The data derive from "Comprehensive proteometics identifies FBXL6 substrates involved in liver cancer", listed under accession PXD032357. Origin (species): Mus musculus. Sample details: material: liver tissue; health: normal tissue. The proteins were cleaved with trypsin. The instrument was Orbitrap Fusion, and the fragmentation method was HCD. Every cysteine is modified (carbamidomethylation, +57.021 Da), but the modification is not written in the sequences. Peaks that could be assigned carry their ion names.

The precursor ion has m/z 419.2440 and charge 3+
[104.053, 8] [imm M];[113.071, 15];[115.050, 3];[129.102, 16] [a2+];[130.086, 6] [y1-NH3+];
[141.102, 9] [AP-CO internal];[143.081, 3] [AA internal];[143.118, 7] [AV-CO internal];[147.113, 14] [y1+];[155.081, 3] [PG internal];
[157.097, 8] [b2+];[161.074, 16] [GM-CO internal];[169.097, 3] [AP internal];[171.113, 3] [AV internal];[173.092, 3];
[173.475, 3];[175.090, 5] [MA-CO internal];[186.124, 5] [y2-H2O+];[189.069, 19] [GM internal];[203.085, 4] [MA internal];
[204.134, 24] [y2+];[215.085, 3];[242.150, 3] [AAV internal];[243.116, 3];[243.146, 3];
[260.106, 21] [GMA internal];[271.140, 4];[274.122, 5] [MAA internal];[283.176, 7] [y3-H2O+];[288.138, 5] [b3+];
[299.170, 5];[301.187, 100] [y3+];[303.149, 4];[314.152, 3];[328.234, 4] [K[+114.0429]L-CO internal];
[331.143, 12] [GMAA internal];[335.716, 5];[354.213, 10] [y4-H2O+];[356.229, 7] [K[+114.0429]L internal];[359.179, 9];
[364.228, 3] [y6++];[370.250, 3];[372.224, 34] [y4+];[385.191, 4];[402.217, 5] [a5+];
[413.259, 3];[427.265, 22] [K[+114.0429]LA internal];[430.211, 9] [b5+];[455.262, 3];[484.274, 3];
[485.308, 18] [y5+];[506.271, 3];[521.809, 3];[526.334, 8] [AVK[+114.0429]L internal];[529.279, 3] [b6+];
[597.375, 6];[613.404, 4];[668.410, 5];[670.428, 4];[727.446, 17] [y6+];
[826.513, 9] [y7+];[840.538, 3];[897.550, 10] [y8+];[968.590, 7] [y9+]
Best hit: VGMAAVK[+114.0429]LAPGK - almost certain, 99%
PTMs: a diglycine remnant of ubiquitin on K7; Elemental formula: C55H98N16O15S; Calculated monoisotopic mass: 1254.7118 Da; Share of listed intensity explained: 82%; Bond coverage: 10 of 11; From protein: Long-chain fatty acid transport protein 5 (Slc27a5, Q4LDG0); Protein positions: 593-604; Species: Mus musculus; Observed mass: 1254.710 Da; Residues whose order the peaks leave open: V1-G2